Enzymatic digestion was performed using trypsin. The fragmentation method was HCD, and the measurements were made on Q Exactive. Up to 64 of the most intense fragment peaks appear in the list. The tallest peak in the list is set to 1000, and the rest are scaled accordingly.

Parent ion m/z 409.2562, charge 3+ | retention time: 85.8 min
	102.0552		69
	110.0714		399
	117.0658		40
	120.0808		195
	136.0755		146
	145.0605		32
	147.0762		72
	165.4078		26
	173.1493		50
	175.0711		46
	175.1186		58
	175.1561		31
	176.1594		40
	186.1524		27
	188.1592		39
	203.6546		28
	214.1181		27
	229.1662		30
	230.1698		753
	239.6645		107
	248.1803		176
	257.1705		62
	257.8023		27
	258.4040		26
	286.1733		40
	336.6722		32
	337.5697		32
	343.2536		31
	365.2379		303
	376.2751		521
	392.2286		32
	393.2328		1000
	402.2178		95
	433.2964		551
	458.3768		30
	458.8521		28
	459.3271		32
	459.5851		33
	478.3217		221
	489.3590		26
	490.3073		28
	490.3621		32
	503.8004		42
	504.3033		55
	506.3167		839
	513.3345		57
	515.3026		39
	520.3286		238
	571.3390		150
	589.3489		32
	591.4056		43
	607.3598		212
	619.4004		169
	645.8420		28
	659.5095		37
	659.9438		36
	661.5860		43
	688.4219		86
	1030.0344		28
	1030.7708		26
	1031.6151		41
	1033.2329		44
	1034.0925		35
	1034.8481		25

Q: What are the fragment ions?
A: y1+ +K(+229.16) (376.2751); y2+ +G (433.2964); y3+ +S (520.3286); y4+ +S (607.3598); b1+ +(+229.16)-Y (393.2328); b2+ +I (506.3167); b3+ +L (619.4004); y4-H2O+ (589.3489); b4-H2O+ (688.4219); a1+ (365.2379); a2+ (478.3217); a3+ (591.4056); internal SG-CO (117.0658); internal SG (145.0605); internal SS-CO (147.0762); internal SS (175.0711); immonium Y (136.0755); whole tag (230.1698)

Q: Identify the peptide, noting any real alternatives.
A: (+229.16)-YILSSGK(+229.16)
Certainty: 99%

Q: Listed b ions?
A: b1, b2 and b3.

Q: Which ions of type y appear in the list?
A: y1, y2, y3 and y4.

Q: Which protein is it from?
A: Cleavage stimulation factor subunit 1 (Cstf1, Q99LC2), residues 320 to 326.

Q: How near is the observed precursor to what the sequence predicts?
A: The error is -1.3 ppm, given a calculated m/z of 409.2567.